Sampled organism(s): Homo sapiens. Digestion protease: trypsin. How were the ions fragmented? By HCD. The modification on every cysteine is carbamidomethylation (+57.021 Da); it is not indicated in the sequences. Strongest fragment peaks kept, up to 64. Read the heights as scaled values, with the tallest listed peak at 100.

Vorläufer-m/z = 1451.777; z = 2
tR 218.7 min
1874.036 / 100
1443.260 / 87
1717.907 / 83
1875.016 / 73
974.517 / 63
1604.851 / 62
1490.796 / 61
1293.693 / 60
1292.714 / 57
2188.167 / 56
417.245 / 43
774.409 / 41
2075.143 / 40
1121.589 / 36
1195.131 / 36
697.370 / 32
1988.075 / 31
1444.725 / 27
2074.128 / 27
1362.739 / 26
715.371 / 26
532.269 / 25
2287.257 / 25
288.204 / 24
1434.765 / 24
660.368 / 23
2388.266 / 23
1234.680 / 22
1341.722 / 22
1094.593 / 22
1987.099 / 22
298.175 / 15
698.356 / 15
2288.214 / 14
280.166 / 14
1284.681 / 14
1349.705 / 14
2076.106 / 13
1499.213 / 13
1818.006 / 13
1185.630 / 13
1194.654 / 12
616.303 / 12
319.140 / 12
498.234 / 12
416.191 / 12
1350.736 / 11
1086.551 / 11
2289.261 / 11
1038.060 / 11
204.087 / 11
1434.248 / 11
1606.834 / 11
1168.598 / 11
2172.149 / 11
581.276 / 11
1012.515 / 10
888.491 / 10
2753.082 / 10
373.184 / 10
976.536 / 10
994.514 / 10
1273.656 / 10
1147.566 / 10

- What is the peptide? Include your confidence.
  GFNPVTVNSLGVLNGAQLFSLNKDELR
Est. probability: 0.99
Other contenders: n/a

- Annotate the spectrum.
  280.166 -> int PVT-H2O, 288.204 -> y2, 298.175 -> int PVT, 319.140 -> b3, 416.191 -> b4, 417.245 -> y3, 498.234 -> b5-NH3, 532.269 -> y4, 616.303 -> b6, 660.368 -> y5, 697.370 -> b7-H2O, 698.356 -> b7-NH3, 715.371 -> b7, 774.409 -> y6, 974.517 -> y8, 1012.515 -> b10-NH3, 1086.551 -> b11, 1094.593 -> y20++, 1121.589 -> y9, 1168.598 -> b12-NH3, 1185.630 -> b12, 1194.654 -> y22++, 1234.680 -> y10, 1292.714 -> y24++, 1349.705 -> y25++, 1362.739 -> y11, 1443.260 -> parent-NH3++, 1490.796 -> y13, 1604.851 -> y14, 1717.907 -> y15, 1874.036 -> y17, 1987.099 -> y18, 2074.128 -> y19, 2075.143 -> y19 13C, 2188.167 -> y20, 2287.257 -> y21, 2388.266 -> y22

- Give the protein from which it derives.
  Epidermal growth factor receptor kinase substrate 8 (EPS8, Q12929), residues 738 to 764.